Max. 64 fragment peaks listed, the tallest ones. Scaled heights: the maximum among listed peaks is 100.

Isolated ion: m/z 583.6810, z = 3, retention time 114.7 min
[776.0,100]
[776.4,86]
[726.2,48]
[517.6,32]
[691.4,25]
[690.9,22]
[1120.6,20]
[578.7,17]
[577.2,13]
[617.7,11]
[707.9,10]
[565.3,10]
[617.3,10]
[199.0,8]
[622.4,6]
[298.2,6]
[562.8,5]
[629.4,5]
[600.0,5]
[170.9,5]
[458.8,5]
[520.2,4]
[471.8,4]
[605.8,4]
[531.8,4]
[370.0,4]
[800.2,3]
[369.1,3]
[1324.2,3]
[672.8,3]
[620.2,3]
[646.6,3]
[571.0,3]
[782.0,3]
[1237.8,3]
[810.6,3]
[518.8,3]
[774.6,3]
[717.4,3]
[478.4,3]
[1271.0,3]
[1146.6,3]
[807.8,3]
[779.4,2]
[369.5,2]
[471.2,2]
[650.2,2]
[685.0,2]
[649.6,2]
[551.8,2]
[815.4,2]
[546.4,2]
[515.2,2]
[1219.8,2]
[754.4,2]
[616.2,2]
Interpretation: VVVAFIPNEPPRWPK
Match probability: 0.90
Molecular formula: C85H129N21O19; Calculated mass: 1747.9774 Da; Precursor mass error: +25.0 ppm; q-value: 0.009; Precursor neutral mass: 1748.021 Da; Order taken from the database: P7-K15
Fragment assignments: 199.0 [b2], 298.2 [b3], 369.1 [b4], 517.6 [y13 3+], 617.7 [y10 2+], 629.4 [b6], 690.9 [y11 2+], 726.2 [y12 2+ or b7], 776.0 [y13 2+], 1120.6 [y9], 1146.6 [b11-NH3]

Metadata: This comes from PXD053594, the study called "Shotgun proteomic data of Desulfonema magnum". Species: Desulfonema magnum str. Montpellier. The sample was digested using trypsin. Instrument: Bruker Daltonics amaZon series. Expect fragment mass errors of up to 0.5 m/z.